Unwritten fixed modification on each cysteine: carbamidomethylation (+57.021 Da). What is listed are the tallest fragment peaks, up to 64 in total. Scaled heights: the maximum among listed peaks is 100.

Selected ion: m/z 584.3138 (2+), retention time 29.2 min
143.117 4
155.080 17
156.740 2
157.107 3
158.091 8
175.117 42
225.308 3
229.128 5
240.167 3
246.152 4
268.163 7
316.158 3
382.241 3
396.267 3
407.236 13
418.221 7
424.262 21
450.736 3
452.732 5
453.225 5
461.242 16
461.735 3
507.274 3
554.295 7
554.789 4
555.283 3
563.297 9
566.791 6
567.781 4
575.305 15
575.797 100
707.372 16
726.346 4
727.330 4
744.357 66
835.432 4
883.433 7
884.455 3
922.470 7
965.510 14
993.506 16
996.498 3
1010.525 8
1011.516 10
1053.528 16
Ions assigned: 575.797 is p-NH3++, 744.357 is y(7), 175.117 is y(1), 424.262 is b(4), 155.080 is b(2), 461.242 is y(4), 993.506 is b(10), 1053.528 is y(10)-NH3, 707.372 is b(7), 575.305 is p-H2O++, 965.510 is a(10), 407.236 is b(4)-NH3, 158.091 is y(1)-NH3, 418.221 is b(8)++, 883.433 is y(8)-NH3, 922.470 is b(9), 268.163 is b(3), 229.128 is y(2)-NH3, 453.225 is b(9)-NH3++, 452.732 is b(9)-H2O++, 727.330 is y(7)-NH3, 835.432 is b(8), 246.152 is y(2), 726.346 is y(7)-H2O, 461.735 is b(9)++, 396.267 is a(4), 240.167 is a(3), 316.158 is y(3)-NH3, 157.107 is y(1)-H2O, 450.736 is y(8)++, 507.274 is y(9)++
First choice: PGIRPGEQSAR 0.99
Mass error: -2.2 ppm | Explained intensity: 87% | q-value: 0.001 | Residues whose order the peaks leave open: P1-G2, P5-E7

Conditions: Peptides were produced with trypsin as the protease. Instrument: Orbitrap Exploris 480, HCD.